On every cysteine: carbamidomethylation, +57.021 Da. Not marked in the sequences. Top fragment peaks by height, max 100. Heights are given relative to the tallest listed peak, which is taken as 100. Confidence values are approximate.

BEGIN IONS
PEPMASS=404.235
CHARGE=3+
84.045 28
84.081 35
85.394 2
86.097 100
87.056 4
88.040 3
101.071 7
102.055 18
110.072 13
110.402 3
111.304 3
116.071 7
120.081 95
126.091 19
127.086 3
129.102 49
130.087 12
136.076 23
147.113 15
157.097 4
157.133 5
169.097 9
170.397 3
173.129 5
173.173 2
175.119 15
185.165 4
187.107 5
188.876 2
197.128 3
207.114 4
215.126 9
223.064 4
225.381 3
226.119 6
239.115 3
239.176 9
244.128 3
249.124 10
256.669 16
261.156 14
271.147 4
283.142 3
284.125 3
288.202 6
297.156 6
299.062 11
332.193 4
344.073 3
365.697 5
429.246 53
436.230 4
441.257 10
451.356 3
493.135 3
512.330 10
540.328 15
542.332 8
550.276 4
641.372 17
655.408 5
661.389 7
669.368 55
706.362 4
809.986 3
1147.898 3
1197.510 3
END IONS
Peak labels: y(1) = 147.113, y(2) = 261.156, y(3) = 332.193, y(4) = 429.246, y(4)++ = 215.126, y(5) = 542.332, b(5) = 441.257, b(6) = 540.328, b(7) = 669.368, y(1)-H2O = 129.102, y(1)-NH3 = 130.087, y(2)-NH3 = 244.128, a(6) = 512.330, a(7) = 641.372, internal PAN = 283.142, immonium E-H2O = 84.045, immonium K-NH3 = 84.081, immonium L/I = 86.097, immonium N = 87.056, immonium E = 102.055
Peptide call: ARVGGVEIPANK
Confidence: almost certain
Modified residues: none
Molecular formula: C52H91N17O16
Calculated mass: 1209.6830 Da
Matched intensity: 56%
Cleavages seen: 7 of 11
Neutral mass: 1209.683 Da
Specificity: one end was not made by the enzyme
Residues whose order the peaks leave open: A1-G5

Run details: Species of origin: Arabidopsis thaliana. Conditions of this sample: material: seedlings; time: 14 days; extract: anti-GFP co-immunoprecipitate. Proteolytic enzyme: trypsin. The instrument was Q Exactive. Note that fragments of known charge are reported as if singly charged.